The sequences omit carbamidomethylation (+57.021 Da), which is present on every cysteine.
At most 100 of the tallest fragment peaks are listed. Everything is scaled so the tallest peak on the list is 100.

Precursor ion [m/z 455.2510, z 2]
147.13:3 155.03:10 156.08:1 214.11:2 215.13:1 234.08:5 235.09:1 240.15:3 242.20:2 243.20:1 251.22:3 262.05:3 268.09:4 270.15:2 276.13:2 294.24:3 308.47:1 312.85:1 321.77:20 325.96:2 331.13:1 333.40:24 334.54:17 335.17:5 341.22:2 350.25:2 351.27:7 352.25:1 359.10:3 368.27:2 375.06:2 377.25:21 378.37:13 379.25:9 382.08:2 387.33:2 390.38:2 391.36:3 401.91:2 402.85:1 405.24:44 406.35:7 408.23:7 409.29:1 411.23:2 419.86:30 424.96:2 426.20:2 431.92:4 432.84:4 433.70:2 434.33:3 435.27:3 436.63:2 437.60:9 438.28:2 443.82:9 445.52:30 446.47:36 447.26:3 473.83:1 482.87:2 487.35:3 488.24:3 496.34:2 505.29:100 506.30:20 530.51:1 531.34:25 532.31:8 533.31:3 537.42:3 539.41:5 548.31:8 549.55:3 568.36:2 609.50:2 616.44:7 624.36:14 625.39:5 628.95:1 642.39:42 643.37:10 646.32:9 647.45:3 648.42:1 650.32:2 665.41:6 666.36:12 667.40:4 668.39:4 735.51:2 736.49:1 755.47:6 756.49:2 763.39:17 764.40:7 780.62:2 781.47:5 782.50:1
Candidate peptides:
1. (+26)-AGIHPNFK	highly likely
Modifications: an acetaldehyde adduct on the N-terminus | Calculated monoisotopic mass: 908.4868 Da | Error: +0.7 ppm | Matched intensity: 52% | Cleavages seen: 6 of 7 | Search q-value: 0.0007 | Organism: Bacillus subtilis
Explained peaks:
147.13,y1
294.24,y2
408.23,y3
505.29,y4
642.39,y5
321.77,y5++
755.47,y6
155.03,b2
268.09,b3
405.24,b4
616.44,b6
763.39,b7
488.24,y4-NH3
624.36,y5-H2O
240.15,a3
377.25,a4
446.47,precursor-H2O++
406.35,b4 isotope
409.29,y3 isotope
506.30,y4 isotope
643.37,y5 isotope
756.49,y6 isotope
764.40,b7 isotope

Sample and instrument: organism=Bacillus subtilis subsp. subtilis str. 168. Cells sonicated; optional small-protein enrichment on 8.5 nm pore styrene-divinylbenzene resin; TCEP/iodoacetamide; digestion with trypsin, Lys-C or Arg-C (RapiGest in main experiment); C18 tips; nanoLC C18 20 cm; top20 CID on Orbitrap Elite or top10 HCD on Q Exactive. The sample: strain: 168 trp+; material: cells (intracellular proteins); extract: Lys-C digest; method: LTQ Orbitrap Elite, CID. Cleavage enzyme: trypsin. For these spectra the fragmentation method was CID. Expect fragment mass errors of up to 0.5 m/z.